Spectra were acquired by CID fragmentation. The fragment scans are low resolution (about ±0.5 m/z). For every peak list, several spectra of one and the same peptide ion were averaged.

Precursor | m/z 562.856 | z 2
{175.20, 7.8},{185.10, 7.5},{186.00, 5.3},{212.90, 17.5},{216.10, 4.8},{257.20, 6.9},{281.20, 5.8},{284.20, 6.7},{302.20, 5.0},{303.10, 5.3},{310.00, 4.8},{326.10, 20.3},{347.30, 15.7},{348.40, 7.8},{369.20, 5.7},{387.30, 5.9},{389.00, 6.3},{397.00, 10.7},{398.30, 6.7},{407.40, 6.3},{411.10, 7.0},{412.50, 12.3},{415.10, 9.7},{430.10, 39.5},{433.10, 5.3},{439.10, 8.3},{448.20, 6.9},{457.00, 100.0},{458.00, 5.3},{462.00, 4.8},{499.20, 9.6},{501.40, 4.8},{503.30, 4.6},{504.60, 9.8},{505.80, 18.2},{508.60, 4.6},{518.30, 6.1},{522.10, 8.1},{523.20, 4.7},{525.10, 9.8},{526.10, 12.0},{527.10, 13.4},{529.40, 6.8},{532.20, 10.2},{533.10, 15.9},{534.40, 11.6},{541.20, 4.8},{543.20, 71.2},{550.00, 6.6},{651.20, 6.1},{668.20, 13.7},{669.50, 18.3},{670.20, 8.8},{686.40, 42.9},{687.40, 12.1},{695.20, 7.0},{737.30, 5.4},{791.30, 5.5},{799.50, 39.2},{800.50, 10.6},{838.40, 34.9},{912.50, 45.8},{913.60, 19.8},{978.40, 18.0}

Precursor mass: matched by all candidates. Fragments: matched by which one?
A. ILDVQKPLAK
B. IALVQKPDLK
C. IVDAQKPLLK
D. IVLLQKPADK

D (IVLLQKPADK). Series b and y, matched ions: 1 for A, 5 for B, 6 for C and 12 for D.

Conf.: secure, 99%
Assigned peaks:
457.00: y8++
912.50: y8+
686.40: y6+
430.10: y4+
799.50: y7+
326.10: b3+
913.60: y8+ isotope
978.40: b9+
212.90: b2+
668.20: y6-H2O+
687.40: y6+ isotope
800.50: y7+ isotope
439.10: b4+
185.10: a2+
411.10: a4+
695.20: b6+
541.20: y5-NH3+